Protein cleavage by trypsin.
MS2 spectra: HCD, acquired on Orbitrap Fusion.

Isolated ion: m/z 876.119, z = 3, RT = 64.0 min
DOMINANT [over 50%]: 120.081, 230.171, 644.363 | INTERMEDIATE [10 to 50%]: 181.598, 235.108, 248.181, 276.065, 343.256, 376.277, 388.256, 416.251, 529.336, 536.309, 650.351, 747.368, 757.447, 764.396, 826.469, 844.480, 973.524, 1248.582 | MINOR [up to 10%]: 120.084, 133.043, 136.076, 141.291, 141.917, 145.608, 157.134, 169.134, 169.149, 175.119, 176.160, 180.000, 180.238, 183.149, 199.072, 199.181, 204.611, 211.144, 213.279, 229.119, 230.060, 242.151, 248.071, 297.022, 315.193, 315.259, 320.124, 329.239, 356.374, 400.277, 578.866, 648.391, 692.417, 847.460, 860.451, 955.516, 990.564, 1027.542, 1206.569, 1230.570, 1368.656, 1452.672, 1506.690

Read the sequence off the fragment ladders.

At charge 3+, a precursor m/z of 876.119 gives a neutral mass of 2625.335 Da.

We read the y series from the C-terminus, starting from water plus a proton (19.018):
y1 376.277: +357.259 = K(+229.16)
y2 536.309: +160.032 = C(+57.02)
y3 650.351: +114.042 = N
y4 764.396: +114.045 = N
y6 990.564: +226.168 = maybe L/I + L/I
Subtract the last y ion from the whole peptide (MH+): 1635.78 = residues left unassigned

b ions: N-terminus first, starting mass one proton (1.007):
b1 416.251: +415.244 = W with the terminal +229.16
b2 529.336: +113.085 = L/I
b3 644.363: +115.027 = D
b4 757.447: +113.084 = L/I
b5 844.480: +87.033 = S
b6 973.524: +129.044 = E
b8 1248.582: +275.058 = a gap (could be C(+57.02) + D, in either order)
b10 1452.672: +204.090 = a gap (could be F + G, in either order)

From b 1452.672, y 990.564 and the neutral mass: 184.11 = a gap (could be A + L/I, in either order)

The steps fix [+229.1629]-WLDLSE<gap 275.058><gap 204.090><gap 184.11><gap 226.168>NNC[+57.0215]K[+229.1629], where a mass stands for residues that they leave open. I and L are not distinguished.

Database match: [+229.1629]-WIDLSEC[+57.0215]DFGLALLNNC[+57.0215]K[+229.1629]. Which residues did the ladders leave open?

C[+57.0215]D accounts for the 275.058 gap (calc. 275.058).
FG accounts for the 204.090 gap (calc. 204.090).
LA accounts for the 184.11 gap (calc. 184.121).
LL accounts for the 226.168 gap (calc. 226.168).
Whole peptide: calculated 2625.334 Da, measured 2625.335.

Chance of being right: 99%
Marked peaks: immonium F (120.081), immonium C(cam) (133.043), int. ID (229.119), cleaved tag (230.171), int. GLA (242.151), int. C[+57.0215]D-CO (248.071), int. C[+57.0215]D (276.065), int. DFG (320.124), y1 (376.277), a1 (388.256), b1 (416.251), b2 (529.336), y2 (536.309), b3 (644.363), y3 (650.351), y4-NH3 (747.368), b4 (757.447), y4 (764.396), b5-H2O (826.469), b5 (844.480), y5-NH3 (860.451), b6-H2O (955.516), b6 (973.524), y6 (990.564), b8-H2O (1230.570), b8 (1248.582), b10 (1452.672)